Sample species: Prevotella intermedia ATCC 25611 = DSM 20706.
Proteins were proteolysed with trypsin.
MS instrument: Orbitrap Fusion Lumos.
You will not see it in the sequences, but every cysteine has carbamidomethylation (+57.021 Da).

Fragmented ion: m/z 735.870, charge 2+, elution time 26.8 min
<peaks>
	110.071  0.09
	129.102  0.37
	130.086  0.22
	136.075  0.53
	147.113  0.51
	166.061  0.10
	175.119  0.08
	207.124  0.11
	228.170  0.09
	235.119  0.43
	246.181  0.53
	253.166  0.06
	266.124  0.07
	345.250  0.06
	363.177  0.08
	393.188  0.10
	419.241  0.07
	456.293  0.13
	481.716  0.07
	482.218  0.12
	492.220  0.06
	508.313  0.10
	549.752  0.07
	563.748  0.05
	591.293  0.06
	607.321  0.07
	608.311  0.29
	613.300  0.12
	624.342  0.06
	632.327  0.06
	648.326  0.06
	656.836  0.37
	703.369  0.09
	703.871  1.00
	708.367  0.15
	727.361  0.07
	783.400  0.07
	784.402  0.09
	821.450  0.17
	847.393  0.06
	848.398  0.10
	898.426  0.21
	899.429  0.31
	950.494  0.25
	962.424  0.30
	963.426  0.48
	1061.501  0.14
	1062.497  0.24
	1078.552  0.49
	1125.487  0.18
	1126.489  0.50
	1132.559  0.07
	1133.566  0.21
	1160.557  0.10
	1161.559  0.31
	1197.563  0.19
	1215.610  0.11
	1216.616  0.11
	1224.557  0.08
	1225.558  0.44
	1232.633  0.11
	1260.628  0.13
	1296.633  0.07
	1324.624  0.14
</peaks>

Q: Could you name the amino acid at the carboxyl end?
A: The residue is arginine (R).

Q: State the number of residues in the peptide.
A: A total of 13 residues.

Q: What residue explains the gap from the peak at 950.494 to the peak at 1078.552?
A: The gap amounts to 128.058; the matching residue is glutamine (Q) at residue mass 128.059.

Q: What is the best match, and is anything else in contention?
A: SAPHQELTSTPFR
Certainty: very strong

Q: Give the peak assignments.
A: 175.119 (y1), 419.241 (y3), 607.321 (y5), 708.367 (y6), 821.450 (y7), 950.494 (y8), 1078.552 (y9), 1215.610 (y10), 608.311 (y10^2+), 656.836 (y11^2+), 393.188 (b4), 1296.633 (b12), 648.326 (y11-NH3^2+), 847.393 (b8-NH3), 727.361 (parent-NH3^2+), 363.177 (int. PHQ), 492.220 (int. PHQE), 110.071 (imm. H), 1216.616 (y10 isotope)